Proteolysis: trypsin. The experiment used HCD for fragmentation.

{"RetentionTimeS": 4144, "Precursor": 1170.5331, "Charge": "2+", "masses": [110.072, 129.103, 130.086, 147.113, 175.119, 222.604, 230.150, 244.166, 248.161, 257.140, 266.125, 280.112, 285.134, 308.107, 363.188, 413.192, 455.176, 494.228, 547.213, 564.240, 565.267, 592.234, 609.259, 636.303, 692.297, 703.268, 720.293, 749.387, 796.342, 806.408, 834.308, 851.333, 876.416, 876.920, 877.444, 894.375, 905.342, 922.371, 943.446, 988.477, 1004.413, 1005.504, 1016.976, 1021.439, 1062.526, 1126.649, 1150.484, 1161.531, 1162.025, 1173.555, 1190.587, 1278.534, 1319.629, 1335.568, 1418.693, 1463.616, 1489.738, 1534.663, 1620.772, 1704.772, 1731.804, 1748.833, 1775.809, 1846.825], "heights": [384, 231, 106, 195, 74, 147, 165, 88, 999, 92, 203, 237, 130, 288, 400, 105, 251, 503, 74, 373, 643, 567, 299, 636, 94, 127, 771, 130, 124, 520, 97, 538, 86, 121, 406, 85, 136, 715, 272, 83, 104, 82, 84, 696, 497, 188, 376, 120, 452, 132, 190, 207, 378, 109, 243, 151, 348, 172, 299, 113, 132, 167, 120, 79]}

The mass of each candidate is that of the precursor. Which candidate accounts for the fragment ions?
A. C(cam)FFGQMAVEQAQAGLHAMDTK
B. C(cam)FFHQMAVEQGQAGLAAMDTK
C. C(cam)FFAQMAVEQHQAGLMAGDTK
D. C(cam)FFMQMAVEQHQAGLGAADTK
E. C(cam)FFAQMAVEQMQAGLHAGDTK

Chosen: B (C(cam)FFHQMAVEQGQAGLAAMDTK). b and y ions matched to peaks: 11 for A, 35 for B, 7 for C, 7 for D and 7 for E.

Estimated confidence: 0.99
Fragment assignments: 110.07 -> H immonium, 129.10 -> y1-H2O, 130.09 -> y1-NH3, 147.11 -> y1, 230.15 -> y2-H2O, 248.16 -> y2, 257.14 -> int. FH-CO, 266.13 -> int. HQ, 280.11 -> a2, 285.13 -> int. FH, 308.11 -> b2, 363.19 -> y3, 413.19 -> int. FHQ, 455.18 -> b3, 494.23 -> y4, 564.24 -> a4, 565.27 -> y5, 592.23 -> b4, 636.30 -> y6, 692.30 -> a5, 703.27 -> b5-NH3, 720.29 -> b5, 749.39 -> y7, 796.34 -> b14²⁺, 806.41 -> y8, 834.31 -> b6-NH3, 851.33 -> b6, 877.44 -> y9, 894.38 -> a7, 905.34 -> b7-NH3, 922.37 -> b7, 943.45 -> y18²⁺, 988.48 -> y10-NH3, 1004.41 -> b8-NH3, 1005.50 -> y10, 1016.98 -> y19²⁺, 1021.44 -> b8, 1062.53 -> y11, 1150.48 -> b9, 1161.53 -> precursor-H2O²⁺, 1162.03 -> precursor-NH3²⁺, 1173.56 -> y12-NH3, 1190.59 -> y12, 1278.53 -> b10, 1319.63 -> y13, 1335.57 -> b11, 1418.69 -> y14, 1463.62 -> b12, 1489.74 -> y15, 1534.66 -> b13, 1620.77 -> y16, 1704.77 -> b15, 1731.80 -> y17-NH3, 1748.83 -> y17, 1775.81 -> b16, 1846.83 -> b17